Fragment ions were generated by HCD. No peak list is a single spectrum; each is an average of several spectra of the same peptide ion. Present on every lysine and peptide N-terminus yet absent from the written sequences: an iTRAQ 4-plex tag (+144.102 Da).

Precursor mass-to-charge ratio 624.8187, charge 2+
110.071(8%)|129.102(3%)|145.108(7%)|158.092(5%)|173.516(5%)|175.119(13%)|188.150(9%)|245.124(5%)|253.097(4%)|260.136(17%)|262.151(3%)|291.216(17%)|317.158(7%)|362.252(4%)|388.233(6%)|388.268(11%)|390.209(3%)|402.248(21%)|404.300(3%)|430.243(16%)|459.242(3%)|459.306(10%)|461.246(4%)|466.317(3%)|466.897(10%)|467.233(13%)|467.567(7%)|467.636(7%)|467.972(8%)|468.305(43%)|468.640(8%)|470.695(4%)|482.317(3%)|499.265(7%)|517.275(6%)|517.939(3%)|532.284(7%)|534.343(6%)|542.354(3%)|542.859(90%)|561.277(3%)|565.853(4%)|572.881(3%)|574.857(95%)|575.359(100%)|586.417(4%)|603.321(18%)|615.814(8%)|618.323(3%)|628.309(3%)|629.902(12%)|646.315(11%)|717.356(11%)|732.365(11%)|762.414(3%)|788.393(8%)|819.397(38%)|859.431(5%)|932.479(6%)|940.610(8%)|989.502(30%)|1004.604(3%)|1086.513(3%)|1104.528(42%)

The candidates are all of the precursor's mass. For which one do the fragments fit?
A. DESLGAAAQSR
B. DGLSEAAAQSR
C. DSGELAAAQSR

DGLSEAAAQSR, option B. b and y ions matched to peaks: 12 for A, 18 for B and 12 for C.

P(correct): 99%
Annotated peaks: 145.108 is intact tag, 158.092 is y1-17, 175.119 is y1, 245.124 is y2-17, 260.136 is b1, 262.151 is y2, 317.158 is b2, 390.209 is y3, 402.248 is a3, 430.243 is b3, 461.246 is y4, 499.265 is b4-18, 517.275 is b4, 532.284 is y5, 603.321 is y6, 615.814 is prec-18^2, 618.323 is a5, 628.309 is b5-18, 646.315 is b5, 717.356 is b6, 732.365 is y7, 788.393 is b7, 819.397 is y8, 859.431 is b8, 932.479 is y9, 989.502 is y10